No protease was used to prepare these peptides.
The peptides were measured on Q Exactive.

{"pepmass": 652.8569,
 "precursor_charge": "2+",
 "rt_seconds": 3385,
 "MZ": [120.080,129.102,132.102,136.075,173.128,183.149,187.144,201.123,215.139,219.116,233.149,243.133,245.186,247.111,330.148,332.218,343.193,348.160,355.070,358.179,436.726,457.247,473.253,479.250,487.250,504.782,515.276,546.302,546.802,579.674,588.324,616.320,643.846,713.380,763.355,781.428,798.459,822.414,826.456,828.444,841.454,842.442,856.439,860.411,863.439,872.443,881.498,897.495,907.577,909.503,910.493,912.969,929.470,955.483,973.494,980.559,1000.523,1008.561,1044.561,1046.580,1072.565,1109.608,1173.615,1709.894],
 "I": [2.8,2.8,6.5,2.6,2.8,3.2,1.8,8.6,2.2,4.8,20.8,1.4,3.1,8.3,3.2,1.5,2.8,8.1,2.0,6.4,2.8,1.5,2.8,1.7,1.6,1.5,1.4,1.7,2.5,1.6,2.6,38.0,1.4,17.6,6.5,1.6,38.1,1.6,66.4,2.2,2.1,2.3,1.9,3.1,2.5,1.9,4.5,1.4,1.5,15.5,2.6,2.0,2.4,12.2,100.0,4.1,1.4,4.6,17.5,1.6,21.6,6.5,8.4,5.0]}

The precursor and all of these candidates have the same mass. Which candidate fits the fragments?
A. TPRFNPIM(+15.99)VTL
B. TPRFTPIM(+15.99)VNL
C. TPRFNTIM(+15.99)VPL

Pick A, TPRFNPIM(+15.99)VTL. The number of matched b and y ions is 11 for A, 2 for B and 3 for C.

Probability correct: 99%
Assignments:
Imm-F 120.080
y1 132.102
internal VT-CO 173.128
internal VT 201.123
y2-H2O 215.139
internal M(+15.99)V-CO 219.116
y2 233.149
internal M(+15.99)V 247.111
internal M(+15.99)VT-H2O 330.148
y3 332.218
internal M(+15.99)VT 348.160
internal PIM(+15.99) 358.179
internal PIM(+15.99)V 457.247
y4 479.250
b8^2 487.250
internal PRFN 515.276
a5 588.324
b5 616.320
precursor-H2O^2 643.846
b6 713.380
a7 798.459
b7 826.456
b8-H2O 955.483
b8 973.494
b9-CH4SO 1008.561
a9 1044.561
b9 1072.565
b10-CH4SO 1109.608
b10 1173.615